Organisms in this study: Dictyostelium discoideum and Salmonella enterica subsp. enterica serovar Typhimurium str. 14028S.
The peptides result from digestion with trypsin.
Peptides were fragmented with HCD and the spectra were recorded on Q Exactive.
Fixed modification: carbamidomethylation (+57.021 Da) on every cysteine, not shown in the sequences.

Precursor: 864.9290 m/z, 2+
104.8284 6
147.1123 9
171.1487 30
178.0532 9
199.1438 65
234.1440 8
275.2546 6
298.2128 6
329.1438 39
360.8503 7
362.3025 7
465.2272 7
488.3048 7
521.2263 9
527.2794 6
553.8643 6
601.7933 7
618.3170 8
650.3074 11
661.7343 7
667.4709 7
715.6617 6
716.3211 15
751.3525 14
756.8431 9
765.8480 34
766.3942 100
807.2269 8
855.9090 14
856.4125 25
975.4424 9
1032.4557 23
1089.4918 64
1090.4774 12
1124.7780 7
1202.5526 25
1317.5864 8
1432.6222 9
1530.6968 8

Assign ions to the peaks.
147.11 [y1], 234.14 [y2], 465.23 [y5], 650.31 [y7], 751.35 [y8], 975.44 [y10], 1032.46 [y11], 1089.49 [y12], 1202.55 [y13], 601.79 [y13++], 1317.59 [y14], 716.32 [y15++], 1530.70 [y16], 765.85 [y16++], 199.14 [b2], 298.21 [b3], 527.28 [b5], 756.84 [y16-H2O++], 171.15 [a2], 855.91 [parent-H2O++], 856.41 [parent-NH3++], 329.14 [int VND]

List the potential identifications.
VVVNDLGGSHTGQGSSSK - 0.99

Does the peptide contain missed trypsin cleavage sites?
None present.

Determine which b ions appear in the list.
b2, b3 and b5.